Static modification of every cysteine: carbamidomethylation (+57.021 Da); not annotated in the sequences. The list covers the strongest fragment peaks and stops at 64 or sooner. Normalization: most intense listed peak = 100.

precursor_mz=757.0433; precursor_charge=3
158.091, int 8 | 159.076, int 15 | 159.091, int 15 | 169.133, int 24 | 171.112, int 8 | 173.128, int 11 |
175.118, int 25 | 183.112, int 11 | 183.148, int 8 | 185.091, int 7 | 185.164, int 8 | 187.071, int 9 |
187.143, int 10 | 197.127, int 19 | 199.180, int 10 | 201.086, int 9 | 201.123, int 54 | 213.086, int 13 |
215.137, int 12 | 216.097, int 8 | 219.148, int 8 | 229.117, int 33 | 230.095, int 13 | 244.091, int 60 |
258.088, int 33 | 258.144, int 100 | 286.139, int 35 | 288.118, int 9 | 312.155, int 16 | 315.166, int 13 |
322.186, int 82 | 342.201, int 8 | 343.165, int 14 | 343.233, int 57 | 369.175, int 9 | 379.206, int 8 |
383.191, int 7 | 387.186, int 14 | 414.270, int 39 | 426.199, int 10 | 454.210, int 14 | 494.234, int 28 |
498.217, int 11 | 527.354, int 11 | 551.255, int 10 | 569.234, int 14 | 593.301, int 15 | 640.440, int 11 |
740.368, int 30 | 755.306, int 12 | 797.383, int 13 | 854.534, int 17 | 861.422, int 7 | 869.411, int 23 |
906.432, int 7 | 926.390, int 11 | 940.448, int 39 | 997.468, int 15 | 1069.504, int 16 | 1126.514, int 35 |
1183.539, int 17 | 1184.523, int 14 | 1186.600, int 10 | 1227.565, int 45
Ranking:
  GGEVPCPVDADGNFVDLIAPVK: strong, 90%
Molecular formula: C100H157N25O33S | Monoisotopic mass: 2268.1096 Da | Precursor error: -0.7 ppm | Matched intensity: 18% | Source protein: isoleucine--tRNA ligase (PTTT1_LOCUS22731, A0A8J9X4S7) | Protein's organism: Phaeodactylum tricornutum | Observed mass: 2268.108 Da
Annotation:
m/z 216.097: a3
m/z 244.091: b3
m/z 315.166: a4
m/z 343.165: b4
m/z 343.233: y3
m/z 414.270: y4
m/z 527.354: y5
m/z 640.440: y6
m/z 854.534: y8

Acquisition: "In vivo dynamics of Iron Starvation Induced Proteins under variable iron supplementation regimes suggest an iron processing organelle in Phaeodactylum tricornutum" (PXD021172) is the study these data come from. Source organism: Phaeodactylum tricornutum. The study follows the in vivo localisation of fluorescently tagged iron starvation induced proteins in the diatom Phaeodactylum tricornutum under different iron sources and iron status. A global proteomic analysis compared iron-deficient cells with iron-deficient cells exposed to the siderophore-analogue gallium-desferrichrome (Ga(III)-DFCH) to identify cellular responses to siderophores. Conditions of this sample: material: cells. For digestion, trypsin was used. Instrument of acquisition: Q Exactive Plus.